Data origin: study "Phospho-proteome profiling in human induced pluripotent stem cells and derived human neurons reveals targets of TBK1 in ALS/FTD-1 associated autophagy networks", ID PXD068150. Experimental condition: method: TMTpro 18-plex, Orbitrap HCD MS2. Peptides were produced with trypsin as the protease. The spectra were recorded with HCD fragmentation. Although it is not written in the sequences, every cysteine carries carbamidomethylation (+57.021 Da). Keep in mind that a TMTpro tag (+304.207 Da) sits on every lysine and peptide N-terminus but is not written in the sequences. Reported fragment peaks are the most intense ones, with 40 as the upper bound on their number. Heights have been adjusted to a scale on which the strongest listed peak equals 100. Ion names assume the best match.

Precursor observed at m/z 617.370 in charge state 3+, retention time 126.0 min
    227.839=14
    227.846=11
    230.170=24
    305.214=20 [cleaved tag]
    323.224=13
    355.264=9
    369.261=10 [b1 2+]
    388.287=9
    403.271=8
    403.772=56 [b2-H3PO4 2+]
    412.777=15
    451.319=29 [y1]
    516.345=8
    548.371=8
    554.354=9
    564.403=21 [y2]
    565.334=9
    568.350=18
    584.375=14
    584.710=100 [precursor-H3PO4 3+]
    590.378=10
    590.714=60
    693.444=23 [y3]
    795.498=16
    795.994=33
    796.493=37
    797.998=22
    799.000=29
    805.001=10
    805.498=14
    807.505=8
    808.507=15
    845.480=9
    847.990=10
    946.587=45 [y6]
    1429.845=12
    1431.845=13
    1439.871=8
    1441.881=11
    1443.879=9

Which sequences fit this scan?
KS[Phospho]PGVEIK, confident